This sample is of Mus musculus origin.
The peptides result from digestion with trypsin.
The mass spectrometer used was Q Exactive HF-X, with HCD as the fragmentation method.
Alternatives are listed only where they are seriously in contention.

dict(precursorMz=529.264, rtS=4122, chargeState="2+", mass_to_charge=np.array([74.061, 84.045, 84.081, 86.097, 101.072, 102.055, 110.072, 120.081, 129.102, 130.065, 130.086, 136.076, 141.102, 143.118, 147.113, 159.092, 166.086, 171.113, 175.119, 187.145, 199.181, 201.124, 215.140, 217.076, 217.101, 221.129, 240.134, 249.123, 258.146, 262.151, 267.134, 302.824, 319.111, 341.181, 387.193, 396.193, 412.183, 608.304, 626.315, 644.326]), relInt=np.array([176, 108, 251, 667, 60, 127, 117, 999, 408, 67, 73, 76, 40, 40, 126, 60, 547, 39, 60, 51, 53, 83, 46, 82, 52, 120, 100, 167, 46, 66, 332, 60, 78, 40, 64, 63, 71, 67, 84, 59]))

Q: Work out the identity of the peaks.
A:
mz,ion
120.081,immonium F
86.097,immonium L/I
166.086,y1
267.134,y2
84.081,immonium K-NH3
74.061,immonium T
249.123,y2-H2O
102.055,a1
84.045,immonium E-H2O
240.134,b2-H2O
626.315,b6-H2O
412.183,b4-H2O
387.193,b7-H2O++
396.193,y3-H2O
644.326,b6
187.145,internal-LT-CO
258.146,b2
215.140,internal-LT

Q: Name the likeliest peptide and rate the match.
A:
  EKGDLTFTF | confident, 98%